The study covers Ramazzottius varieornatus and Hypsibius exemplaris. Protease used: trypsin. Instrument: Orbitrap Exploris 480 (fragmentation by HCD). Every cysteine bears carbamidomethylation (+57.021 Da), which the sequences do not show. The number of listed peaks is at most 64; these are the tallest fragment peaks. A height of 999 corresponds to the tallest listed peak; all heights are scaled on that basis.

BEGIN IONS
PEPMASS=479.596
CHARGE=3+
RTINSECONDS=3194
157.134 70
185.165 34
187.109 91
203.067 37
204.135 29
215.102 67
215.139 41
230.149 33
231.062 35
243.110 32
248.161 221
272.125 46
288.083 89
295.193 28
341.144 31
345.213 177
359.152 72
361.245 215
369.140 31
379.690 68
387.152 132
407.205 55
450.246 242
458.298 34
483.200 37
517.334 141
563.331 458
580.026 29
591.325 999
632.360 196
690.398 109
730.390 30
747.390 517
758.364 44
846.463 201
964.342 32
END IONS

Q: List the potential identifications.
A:
  RYSAIVDDGVITK, near certain, 99%

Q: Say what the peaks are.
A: internal VD-CO 187.11, internal DD-CO 203.07, internal VD 215.10, internal IT 215.14, y2-H2O 230.15, internal DD 231.06, y2 248.16, internal DGV 272.13, internal DDG 288.08, y3 361.25, internal VDDG 387.15, b3 407.21, y5 517.33, a5 563.33, b5 591.33, y6 632.36, b6 690.40, y7 747.39, y8 846.46

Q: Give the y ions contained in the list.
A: y2, y3, y5, y6, y7 and y8.

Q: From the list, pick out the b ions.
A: b3, b5 and b6.

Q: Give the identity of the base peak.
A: The ion b5 accounts for m/z 591.325: the first 5 residues (RYSAI), charge 1+.

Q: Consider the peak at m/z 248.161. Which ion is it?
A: Peak at m/z 248.161, assigned y2: the last 2 residues (TK), charge 1+.